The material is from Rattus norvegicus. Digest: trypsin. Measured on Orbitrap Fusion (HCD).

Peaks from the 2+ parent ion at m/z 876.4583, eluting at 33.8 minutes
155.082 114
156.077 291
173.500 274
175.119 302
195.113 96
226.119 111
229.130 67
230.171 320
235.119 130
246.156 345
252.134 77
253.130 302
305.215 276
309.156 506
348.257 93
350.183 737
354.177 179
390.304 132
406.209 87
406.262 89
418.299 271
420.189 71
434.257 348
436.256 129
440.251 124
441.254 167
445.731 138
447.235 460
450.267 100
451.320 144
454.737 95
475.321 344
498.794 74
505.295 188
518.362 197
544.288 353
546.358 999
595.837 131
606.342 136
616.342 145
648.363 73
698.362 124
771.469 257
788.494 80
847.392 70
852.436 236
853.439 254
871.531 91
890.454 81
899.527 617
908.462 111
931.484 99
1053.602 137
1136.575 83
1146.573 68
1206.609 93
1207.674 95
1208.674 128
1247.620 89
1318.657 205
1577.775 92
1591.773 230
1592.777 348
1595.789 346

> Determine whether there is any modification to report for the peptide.
Yes. Modification(s): a TMTpro tag on the N-terminus.

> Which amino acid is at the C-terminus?
R (arginine).

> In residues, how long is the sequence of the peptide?
Residue count: 13.

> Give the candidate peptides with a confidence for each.
[+304.2071]-EATSQSVEQLEAR, 99%

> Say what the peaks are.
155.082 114 ?
156.077 291 ?
173.500 274 ?
175.119 302 y1
195.113 96 ?
226.119 111 ?
229.130 67 y2-NH3
230.171 320 ?
235.119 130 ?
246.156 345 y2
252.134 77 ?
253.130 302 ?
305.215 276 whole tag
309.156 506 ?
348.257 93 ?
350.183 737 ?
354.177 179 ?
390.304 132 ?
406.209 87 ?
406.262 89 a1
418.299 271 ?
420.189 71 ?
434.257 348 b1
436.256 129 ?
440.251 124 ?
441.254 167 ?
445.731 138 ?
447.235 460 ?
450.267 100 ?
451.320 144 ?
454.737 95 ?
475.321 344 ?
498.794 74 ?
505.295 188 b2
518.362 197 ?
544.288 353 ?
546.358 999 ?
595.837 131 ?
606.342 136 b3
616.342 145 y5
648.363 73 ?
698.362 124 ?
771.469 257 ?
788.494 80 ?
847.392 70 ?
852.436 236 ?
853.439 254 ?
871.531 91 ?
890.454 81 b6-H2O
899.527 617 ?
908.462 111 b6
931.484 99 y8
1053.602 137 ?
1136.575 83 b8
1146.573 68 y10
1206.609 93 ?
1207.674 95 ?
1208.674 128 ?
1247.620 89 y11
1318.657 205 y12
1577.775 92 ?
1591.773 230 ?
1592.777 348 ?
1595.789 346 ?

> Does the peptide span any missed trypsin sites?
Zero.